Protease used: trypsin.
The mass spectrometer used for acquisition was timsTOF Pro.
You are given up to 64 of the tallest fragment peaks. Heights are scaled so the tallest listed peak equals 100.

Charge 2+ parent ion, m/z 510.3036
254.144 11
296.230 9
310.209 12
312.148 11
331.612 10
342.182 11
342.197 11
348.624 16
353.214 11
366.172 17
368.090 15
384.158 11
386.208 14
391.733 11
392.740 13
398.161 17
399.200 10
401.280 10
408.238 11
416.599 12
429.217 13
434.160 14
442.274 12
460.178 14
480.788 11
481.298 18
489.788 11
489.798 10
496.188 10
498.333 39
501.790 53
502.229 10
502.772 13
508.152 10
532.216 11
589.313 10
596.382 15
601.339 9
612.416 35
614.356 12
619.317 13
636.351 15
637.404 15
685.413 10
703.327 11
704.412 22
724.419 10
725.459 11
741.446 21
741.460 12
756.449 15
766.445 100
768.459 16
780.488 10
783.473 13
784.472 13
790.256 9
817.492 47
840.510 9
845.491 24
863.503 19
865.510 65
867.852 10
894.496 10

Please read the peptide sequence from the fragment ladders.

The neutral mass calculated from the precursor m/z 510.3036 and charge 2+ is 1018.593 Da.

y ladder, read from the C-terminal end, beginning with water plus a proton (19.018):
y ion 401.280: +382.262 = a stretch that the mass alone does not identify
y ion 498.333: +97.053 = P
y ion 783.473: +285.140 = possibly E + R, or V + W
What remains between the final y ion and the whole peptide (MH+)? 236.13 = possibly H + V

b ladder from the N-terminus, baseline proton = 1.007:
b ion 366.172: +365.165 = a stretch that the mass alone does not identify
b ion 619.317: +253.145 = possibly P + R
b ion 845.491: +226.174 = perhaps L/I + L/I
What remains between the final b ion and the whole peptide (MH+, less water)? 156.10 = R

Between the cleavages of b 366.172 and y 783.473, by the precursor mass: 129.04 = E
Between the cleavages of b 366.172 and y 498.333, by the precursor mass: 156.10 = R

From these steps alone: [gap 236.13]ERP[gap 226.174]R.

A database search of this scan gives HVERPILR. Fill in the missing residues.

HV accounts for the 236.13 gap (calc. 236.127).
IL accounts for the 226.174 gap (calc. 226.168).
Peptide mass: 1018.604 Da (calculated).

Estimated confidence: high
Explained peaks:
366.172 → b3
401.280 → y3
498.333 → y4
501.790 → p-NH3^2+
619.317 → b5
637.404 → y5-NH3
766.445 → y6-NH3
783.473 → y6
817.492 → a7
845.491 → b7
865.510 → y7-NH3